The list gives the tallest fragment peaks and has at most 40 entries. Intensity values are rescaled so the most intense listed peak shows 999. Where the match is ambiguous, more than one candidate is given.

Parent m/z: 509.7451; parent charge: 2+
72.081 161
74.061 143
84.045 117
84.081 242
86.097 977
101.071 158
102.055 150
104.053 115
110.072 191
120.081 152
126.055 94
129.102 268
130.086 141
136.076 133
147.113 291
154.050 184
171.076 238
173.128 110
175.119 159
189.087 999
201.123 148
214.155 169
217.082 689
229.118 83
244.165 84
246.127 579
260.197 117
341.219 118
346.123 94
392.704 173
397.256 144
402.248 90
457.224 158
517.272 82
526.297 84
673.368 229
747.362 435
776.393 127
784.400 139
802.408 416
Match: SEEFEHLK
How sure: 0.99
Lower-ranked matches: nothing close
Modifications: none | Elemental formula: C45H67N11O16 | Calculated monoisotopic mass: 1017.4767 Da | Precursor error: -1.1 ppm | Explained intensity: 63% | Bonds covered: 6 of 7
Marked peaks:
ion	m/z
y(1)	147.113
y(2)	260.197
y(3)	397.256
y(4)	526.297
y(5)	673.368
y(6)	802.408
b(2)	217.082
b(3)	346.123
y(1)-H2O	129.102
y(1)-NH3	130.086
y(6)-H2O	784.400
y(6)-H2O²⁺	392.704
y(7)-H2O²⁺	457.224
a(2)	189.087
E-H2O immonium	84.045
K-NH3 immonium	84.081
L/I immonium	86.097
E immonium	102.055
H immonium	110.072
F immonium	120.081

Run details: Organism: Giardia lamblia ATCC 50803. The sample: material: trophozoite cells; medium: TYI-S-33; strain: WB-C6; genotype: parental, metronidazole sensitive. Proteins were subjected to digestion with trypsin. Measured on Q Exactive Plus (HCD).